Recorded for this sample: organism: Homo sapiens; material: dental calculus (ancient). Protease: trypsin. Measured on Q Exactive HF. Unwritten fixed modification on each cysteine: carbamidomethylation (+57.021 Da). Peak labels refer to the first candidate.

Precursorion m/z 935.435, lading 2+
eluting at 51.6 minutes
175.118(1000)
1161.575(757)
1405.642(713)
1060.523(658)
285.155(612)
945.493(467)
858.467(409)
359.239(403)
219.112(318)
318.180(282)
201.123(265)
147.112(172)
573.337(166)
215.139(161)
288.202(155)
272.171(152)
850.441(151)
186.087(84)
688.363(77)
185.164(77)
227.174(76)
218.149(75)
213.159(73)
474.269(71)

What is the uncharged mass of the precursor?
1868.855 Da, which is the difference m/z − 1.00728 multiplied by 2.

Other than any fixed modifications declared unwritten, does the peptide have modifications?
Yes. On the peptide: oxidation on M4.

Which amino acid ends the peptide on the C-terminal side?
Arginine, written R.

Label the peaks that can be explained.
y1+ (175.12); y11+ (1161.58); y13+ (1405.64); y10+ (1060.52); y9+ (945.49); y8+ (858.47); y3+ (359.24); b2+ (219.11); b3+ (318.18); y5+ (573.34); y2+ (288.20); y6+ (688.36); y4+ (474.27)

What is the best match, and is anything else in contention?
FAVM(ox)DETDSGLDVDALR (prob. 0.99)

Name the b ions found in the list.
b2 and b3.